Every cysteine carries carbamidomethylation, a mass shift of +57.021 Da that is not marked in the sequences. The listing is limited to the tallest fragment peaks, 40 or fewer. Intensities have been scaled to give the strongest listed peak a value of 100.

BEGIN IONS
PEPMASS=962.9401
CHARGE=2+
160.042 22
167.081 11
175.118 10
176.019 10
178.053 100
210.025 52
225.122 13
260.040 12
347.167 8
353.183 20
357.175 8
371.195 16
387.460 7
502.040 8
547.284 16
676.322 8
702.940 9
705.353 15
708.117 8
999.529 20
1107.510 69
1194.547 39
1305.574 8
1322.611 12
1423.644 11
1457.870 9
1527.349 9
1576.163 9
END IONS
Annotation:
m/z 175.118: y1
m/z 347.167: y3
m/z 547.284: y5
m/z 705.353: y7
m/z 1107.510: y11
m/z 1194.547: y12
m/z 1322.611: y13
m/z 1423.644: y14
m/z 371.195: b3
m/z 1305.574: y13-NH3
m/z 225.122: b2-H2O
m/z 353.183: b3-H2O
Possible peptides:
- EIQMTQSPSSMSASLGDR [0.99]
Formula: C76H129N23O31S2
Monoisotopic mass: 1923.8666 Da
Mass error: -0.5 ppm
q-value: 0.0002
Termini: one end was not made by the enzyme
Residues the ladder does not order: E1-Q3, P8-M11, S12-A13, S14-L15, G16-D17

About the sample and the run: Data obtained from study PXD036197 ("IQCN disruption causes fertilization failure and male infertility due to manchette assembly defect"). This one is from Mus musculus. Sample details: strain: C57BL/6J; material: testis; time: 8 weeks of age; extract: calmodulin immunoprecipitation eluate. Proteolysis: trypsin. The measurements were made on Q Exactive HF. Where isotope peaks gave a fragment's charge, it was converted to its singly charged m/z.